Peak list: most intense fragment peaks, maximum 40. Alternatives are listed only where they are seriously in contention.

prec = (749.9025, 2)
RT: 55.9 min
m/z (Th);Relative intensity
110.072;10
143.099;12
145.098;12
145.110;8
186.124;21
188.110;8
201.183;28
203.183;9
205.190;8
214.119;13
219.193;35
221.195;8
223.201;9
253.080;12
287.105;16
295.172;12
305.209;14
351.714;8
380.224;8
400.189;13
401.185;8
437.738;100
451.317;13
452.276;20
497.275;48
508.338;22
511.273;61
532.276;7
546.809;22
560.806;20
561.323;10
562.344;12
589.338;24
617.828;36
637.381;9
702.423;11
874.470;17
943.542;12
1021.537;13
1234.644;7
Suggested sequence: [+304.2054]-FHLGDFVNVF
Posterior probability: 0.99
Elemental formula: C66[13C]7H103N16[15N]O17; Precursor error: -1.2 ppm; Intensity explained: 50%; Backbone bonds with an ion: 7 of 9; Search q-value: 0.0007; Species: Penaeus vannamei; Neutral mass: 1497.790 Da; Residues the ladder does not order: G4-D5, V9-F10
What each peak is:
  437.738 b5++
  511.273 b6++
  617.828 b8++
  589.338 b2
  186.124 internal VN-CO
  560.806 b7++
  452.276 b1
  874.470 b5
  305.209 cleaved tag
  214.119 internal VN
  1021.537 b6
  702.423 b3
  110.072 H immonium
  1234.644 b8

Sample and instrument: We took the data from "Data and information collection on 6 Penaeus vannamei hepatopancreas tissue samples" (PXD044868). The sample was prepared from Penaeus vannamei. Experimental condition: material: hepatopancreas; treatment: white spot syndrome virus infection; time: 12 h post infection. The digest was prepared with trypsin. Analysis was carried out on Q Exactive HF.